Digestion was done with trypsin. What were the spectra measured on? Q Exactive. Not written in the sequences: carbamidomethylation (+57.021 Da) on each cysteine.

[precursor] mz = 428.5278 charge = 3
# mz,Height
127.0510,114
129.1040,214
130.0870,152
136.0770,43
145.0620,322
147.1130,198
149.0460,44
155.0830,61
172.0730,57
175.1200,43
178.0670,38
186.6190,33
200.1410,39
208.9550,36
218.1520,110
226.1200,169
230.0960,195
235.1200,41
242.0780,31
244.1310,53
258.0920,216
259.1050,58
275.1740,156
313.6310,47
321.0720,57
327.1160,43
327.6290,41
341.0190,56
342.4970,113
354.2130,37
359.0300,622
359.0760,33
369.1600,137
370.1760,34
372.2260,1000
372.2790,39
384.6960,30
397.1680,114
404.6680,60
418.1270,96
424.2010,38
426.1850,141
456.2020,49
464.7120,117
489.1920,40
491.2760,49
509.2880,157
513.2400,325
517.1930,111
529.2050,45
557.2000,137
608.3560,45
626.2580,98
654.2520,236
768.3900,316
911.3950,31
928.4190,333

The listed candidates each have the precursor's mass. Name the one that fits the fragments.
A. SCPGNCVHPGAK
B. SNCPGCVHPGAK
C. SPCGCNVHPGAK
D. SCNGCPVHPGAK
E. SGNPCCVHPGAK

Option: E; peptide: SGNPCCVHPGAK. b and y ion matches: 9 for A, 9 for B, 7 for C, 7 for D and 14 for E.

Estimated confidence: 99%
Annotated peaks: {"147.11": "y1", "218.15": "y2", "275.17": "y3", "372.23": "y4", "186.62": "y4++", "509.29": "y5", "608.36": "y6", "768.39": "y7", "384.70": "y7++", "928.42": "y8", "464.71": "y8++", "513.24": "y9++", "342.50": "y9+++", "145.06": "b2", "259.11": "b3", "129.10": "y1-H2O", "130.09": "y1-NH3", "200.14": "y2-H2O", "911.40": "y8-NH3", "456.20": "y8-NH3++", "127.05": "b2-H2O", "242.08": "b3-NH3", "155.08": "int(PG)", "172.07": "int(GN)", "226.12": "int(PGA)", "230.10": "int(PC-CO)", "235.12": "int(HP)", "258.09": "int(PC)", "321.07": "int(CC)", "397.17": "int(CVH)", "418.13": "int(PCC)", "517.19": "int(PCCV)", "557.20": "int(CCVH)", "654.25": "int(PCCVH)"}